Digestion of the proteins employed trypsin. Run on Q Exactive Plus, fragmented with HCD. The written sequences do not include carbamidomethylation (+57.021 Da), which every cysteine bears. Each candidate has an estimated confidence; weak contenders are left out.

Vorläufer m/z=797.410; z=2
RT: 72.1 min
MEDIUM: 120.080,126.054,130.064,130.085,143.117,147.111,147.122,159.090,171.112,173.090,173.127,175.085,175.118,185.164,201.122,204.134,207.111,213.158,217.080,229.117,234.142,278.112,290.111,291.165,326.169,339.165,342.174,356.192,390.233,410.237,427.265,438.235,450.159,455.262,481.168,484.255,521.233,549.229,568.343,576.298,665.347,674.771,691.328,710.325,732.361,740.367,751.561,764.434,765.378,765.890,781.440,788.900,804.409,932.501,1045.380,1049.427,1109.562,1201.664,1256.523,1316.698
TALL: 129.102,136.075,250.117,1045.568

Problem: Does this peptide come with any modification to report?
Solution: No, nothing to report.

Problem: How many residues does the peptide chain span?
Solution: Residues: 15.

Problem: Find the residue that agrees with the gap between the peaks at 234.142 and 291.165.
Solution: Subtraction gives 57.023, which matches the residue mass of glycine (G) (57.021).

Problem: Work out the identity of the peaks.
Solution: 129.102 -> y1-H2O, 130.085 -> y1-NH3, 136.075 -> Imm-Y, 147.111 -> y1, 234.142 -> y2, 250.117 -> a2, 278.112 -> b2, 291.165 -> y3, 390.233 -> y4, 450.159 -> b4, 521.233 -> a5, 549.229 -> b5, 576.298 -> y6, 691.328 -> y7, 788.900 -> p-NH3^2, 804.409 -> y8, 932.501 -> y9, 1201.664 -> y12, 1316.698 -> y13

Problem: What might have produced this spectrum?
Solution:
1) NYDGVLKIDGEVGSK, almost certain